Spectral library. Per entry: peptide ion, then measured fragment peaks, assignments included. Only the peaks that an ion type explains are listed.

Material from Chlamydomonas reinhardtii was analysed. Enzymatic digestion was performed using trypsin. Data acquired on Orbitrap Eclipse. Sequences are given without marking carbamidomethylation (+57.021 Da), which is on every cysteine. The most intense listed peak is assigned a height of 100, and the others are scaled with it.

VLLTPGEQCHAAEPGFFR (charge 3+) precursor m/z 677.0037
185.165 35 a2+
187.144 4 internal LT-CO
213.160 39 b2+
215.139 7 internal LT
227.175 3 internal LL
284.125 3 internal PGE
326.244 10 b3+
328.223 3 internal LLT
409.282 3 b4-H2O+
412.183 3 internal PGEQ
427.292 10 b4+
568.592 3 y15+++
568.926 3 y15+++ 13C
623.331 21 y5+
671.001 7 precursor-H2O+++
671.335 10 precursor-H2O+++ 13C
709.272 3 internal PGEQCH
724.822 3 y12++
752.372 6 y6+
753.333 7 y13++
793.353 3 y14-NH3++
801.860 100 y14++
823.409 8 y7+
852.383 35 y15++
894.447 9 y8+
899.920 5 y16-H2O++
908.925 33 y16++
1031.506 7 y9+
1191.538 5 y10+
Match probability: 99%

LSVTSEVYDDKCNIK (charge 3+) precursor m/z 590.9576
159.113 8 internal SV-CO
171.076 3 internal TS-H2O
173.128 31 a2+
183.113 6 b2-H2O+
187.108 5 internal SV
189.087 5 internal TS
201.123 43 b2+
217.082 6 internal SE
282.181 18 b3-H2O+
288.155 3 internal SVT
300.119 7 internal TSE-H2O
316.151 4 internal SEV
318.130 7 internal TSE
389.201 5 y6++
401.240 4 b4+
417.198 9 internal VTSE
524.252 6 y13+++
528.245 5 y8++
534.271 7 y4+
577.779 9 y9++
584.954 16 precursor-H2O+++
642.300 8 y10++
662.365 8 y5+
685.816 42 y11++
727.334 4 y12-H2O++
736.340 97 y12++
777.392 8 y6+
785.874 100 y13++
820.385 8 y14-H2O++
829.390 83 y14++
892.419 13 y7+
1055.482 29 y8+
1154.550 13 y9+
1283.591 4 y10+
1370.624 6 y11+
Match probability: 99%